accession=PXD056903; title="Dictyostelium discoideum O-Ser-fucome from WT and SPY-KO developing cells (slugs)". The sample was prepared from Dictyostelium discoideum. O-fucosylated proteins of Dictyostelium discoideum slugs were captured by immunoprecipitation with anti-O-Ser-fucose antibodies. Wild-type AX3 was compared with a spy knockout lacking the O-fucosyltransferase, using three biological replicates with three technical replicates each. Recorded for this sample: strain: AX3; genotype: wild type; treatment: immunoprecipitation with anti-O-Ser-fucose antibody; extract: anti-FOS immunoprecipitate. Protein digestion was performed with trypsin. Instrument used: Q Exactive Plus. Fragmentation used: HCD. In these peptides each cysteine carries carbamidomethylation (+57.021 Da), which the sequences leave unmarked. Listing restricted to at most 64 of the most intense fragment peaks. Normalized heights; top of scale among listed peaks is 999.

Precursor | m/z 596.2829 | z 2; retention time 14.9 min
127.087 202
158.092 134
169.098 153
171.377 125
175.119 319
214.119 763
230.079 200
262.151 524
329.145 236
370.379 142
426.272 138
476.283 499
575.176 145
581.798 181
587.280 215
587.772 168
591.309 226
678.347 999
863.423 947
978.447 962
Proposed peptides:
* VNDGQSDTISR [99%]
Modified residues: none | Molecular formula: C46H78N16O21 | Monoisotopic mass: 1190.5527 Da | Error: -1.3 ppm | Bond coverage: 7 of 10 | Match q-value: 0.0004 | Protein: Myosin-2 heavy chain (mhcA, P08799) | Organism: Dictyostelium discoideum | Neutral mass: 1190.551 Da
Fragment assignments: y1 (175.119), y2 (262.151), y4 (476.283), y5 (591.309), y6 (678.347), y8 (863.423), y9 (978.447), b2 (214.119), b3 (329.145), y1-NH3 (158.092), prec-H2O++ (587.280), prec-NH3++ (587.772), internal ND (230.079)